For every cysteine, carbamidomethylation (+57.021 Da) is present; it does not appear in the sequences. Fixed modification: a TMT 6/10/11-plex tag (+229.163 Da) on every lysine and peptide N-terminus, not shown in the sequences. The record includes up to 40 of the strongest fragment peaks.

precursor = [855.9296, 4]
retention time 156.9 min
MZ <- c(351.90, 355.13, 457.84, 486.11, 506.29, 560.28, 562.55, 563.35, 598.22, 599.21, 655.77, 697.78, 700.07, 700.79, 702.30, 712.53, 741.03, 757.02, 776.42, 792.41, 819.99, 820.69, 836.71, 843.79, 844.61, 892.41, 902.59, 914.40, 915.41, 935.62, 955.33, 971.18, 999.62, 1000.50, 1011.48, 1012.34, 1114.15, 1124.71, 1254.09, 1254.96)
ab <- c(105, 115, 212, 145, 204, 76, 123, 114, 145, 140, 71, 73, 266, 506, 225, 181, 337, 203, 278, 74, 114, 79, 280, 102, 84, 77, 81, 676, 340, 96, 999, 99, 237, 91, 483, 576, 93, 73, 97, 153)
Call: APEGLDQALADLGASAQALPEQMPDPGAASSGR
P(correct): 0.90
Modified residues: only the fixed ones | Chemical formula: C141[13C]4H235N40[15N]O52S | Precursor error: +1.8 ppm | Intensity explained: 67% | Protein match: Hect e3 ubiquitin (PAPYR_5611, A0ABQ8UHC6) | Species: Paratrimastix pyriformis
Annotation: 702.30: y8; 351.90: y8^2; 914.40: y10 +PD; 457.84: y10^2; 700.79: y14^2; 757.02: y15^2 +L; 792.41: y16^2 +A; 892.41: y18^2 +AQ; 935.62: y19^2 +S; 971.18: y20^2 +A; 999.62: y21^2 +G; 506.29: b8^2; 655.77: b11^2 +LAD; 712.53: b12^2 +L; 741.03: b13^2 +G; 776.42: b14^2 +A; 819.99: b15^2 +S; 955.33: b18^2 +AQA; 1254.09: b23^2; 1011.48: b8 or b19^2; 915.41: y10 M+1

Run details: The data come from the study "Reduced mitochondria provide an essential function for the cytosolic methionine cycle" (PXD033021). Sampled organism(s): Paratrimastix pyriformis. Sample conditions: material: cells; tmt channels: differential centrifugation subcellular fractions (LOPIT). Proteolysis: trypsin. These are CID spectra acquired on Orbitrap Fusion. Fragment masses are of low resolution, good to about 0.5 m/z.